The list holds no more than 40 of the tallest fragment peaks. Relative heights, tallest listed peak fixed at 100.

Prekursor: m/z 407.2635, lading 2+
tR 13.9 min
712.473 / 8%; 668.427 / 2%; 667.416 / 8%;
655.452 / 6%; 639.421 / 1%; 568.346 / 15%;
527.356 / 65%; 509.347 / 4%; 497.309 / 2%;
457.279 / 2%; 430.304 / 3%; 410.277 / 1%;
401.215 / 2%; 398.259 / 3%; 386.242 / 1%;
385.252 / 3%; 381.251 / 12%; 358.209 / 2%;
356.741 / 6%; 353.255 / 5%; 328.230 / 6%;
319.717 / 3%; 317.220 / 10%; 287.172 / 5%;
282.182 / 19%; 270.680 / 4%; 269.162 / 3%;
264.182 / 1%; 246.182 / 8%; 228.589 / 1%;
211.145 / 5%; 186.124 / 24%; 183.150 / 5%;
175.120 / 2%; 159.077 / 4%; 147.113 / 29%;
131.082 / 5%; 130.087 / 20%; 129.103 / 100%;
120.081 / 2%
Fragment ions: y(1) +K at 147.113 | y(2) +V at 246.182 | y(3) +A at 317.220 | y(4) +I at 430.304 | y(5) +P at 527.356 | y(5)^2 at 264.182 | y(6) +K at 655.452 | y(6)^2 at 328.230 | y(7) +G at 712.473 | y(7)^2 at 356.741 | b(2) +TG at 159.077 | b(3) +K at 287.172 | b(5) +PI at 497.309 | b(6) +A at 568.346 | b(7) +V at 667.416 | y(1)-H2O at 129.103 | y(1)-NH3 at 130.087 | y(6)-NH3^2 at 319.717 | b(3)-H2O at 269.162 | a(2) at 131.082 | a(7) at 639.421 | p-H2O^2 at 398.259 | internal PI-CO at 183.150 | internal GK at 186.124 | internal PI at 211.145 | internal PIA at 282.182 | internal PIAV at 381.251 | internal KPIA at 410.277
Putative peptide: TGKPIAVK 0.99
Mods: none | Error: +0.6 ppm | Protein: Cold shock domain-containing protein E1 (CSDE1, O75534) | Residues: 79-86 | Measured neutral mass: 812.512 Da | Order not shown by the fragments: none

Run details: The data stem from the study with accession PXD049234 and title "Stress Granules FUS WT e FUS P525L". The analysed material came from Homo sapiens. Protease used: trypsin. How were the spectra acquired? On Orbitrap Exploris 480, using HCD.